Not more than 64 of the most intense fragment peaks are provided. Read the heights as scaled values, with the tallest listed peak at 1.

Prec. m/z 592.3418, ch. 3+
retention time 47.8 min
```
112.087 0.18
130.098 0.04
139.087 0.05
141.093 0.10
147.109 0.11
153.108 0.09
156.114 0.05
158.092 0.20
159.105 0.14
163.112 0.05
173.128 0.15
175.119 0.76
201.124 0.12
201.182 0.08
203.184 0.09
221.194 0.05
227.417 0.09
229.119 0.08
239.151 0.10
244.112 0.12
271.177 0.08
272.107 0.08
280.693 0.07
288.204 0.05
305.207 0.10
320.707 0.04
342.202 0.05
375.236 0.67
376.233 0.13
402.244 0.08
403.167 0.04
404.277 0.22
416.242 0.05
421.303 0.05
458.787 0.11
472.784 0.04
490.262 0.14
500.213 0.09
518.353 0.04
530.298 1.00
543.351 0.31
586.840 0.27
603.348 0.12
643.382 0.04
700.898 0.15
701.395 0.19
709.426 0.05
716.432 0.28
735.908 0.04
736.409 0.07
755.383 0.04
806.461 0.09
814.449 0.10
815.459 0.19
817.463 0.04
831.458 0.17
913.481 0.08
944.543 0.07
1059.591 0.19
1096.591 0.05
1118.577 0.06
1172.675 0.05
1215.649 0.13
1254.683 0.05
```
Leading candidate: (itraq8)-VRPC(pam)IDLIDSLR (high, 90%)
Calculated monoisotopic mass: 1774.0078 Da
Mass error: -2.4 ppm
Intensity explained: 75%
Bonds covered: 11 of 11
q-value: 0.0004
Stretches of unproven order: none
Peak identities:
112.087	Imm-R-NH3
158.092	y1-NH3
173.128	internal SL-CO
175.119	y1
201.124	internal SL
229.119	internal ID
244.112	internal PC(pam)-CO
271.177	y2-NH3
272.107	internal PC(pam)
280.693	b2²⁺
288.204	y2
320.707	b3-NH3²⁺
342.202	internal IDL
375.236	y3
403.167	internal C(pam)ID
404.277	b1
416.242	b4²⁺
472.784	b5²⁺
490.262	y4
500.213	internal PC(pam)ID
530.298	b6²⁺
543.351	b2-NH3
586.840	b7²⁺
603.348	y5
643.382	b8²⁺
700.898	b9²⁺
701.395	b9²⁺+i
716.432	y6
735.908	b10-NH3²⁺
736.409	b10-NH3²⁺+i
814.449	b4-NH3
831.458	y7
944.543	y8
1059.591	b6
1118.577	y9
1172.675	b7
1215.649	y10

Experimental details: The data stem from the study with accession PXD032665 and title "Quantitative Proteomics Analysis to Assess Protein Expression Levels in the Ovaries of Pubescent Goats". The biological material was derived from Capra hircus. Recorded for this sample: strain: Anhui white goat; material: ovary; itraq mix: prepubertal and pubertal ovaries. Digested with trypsin. Spectrometer: Q Exactive HF.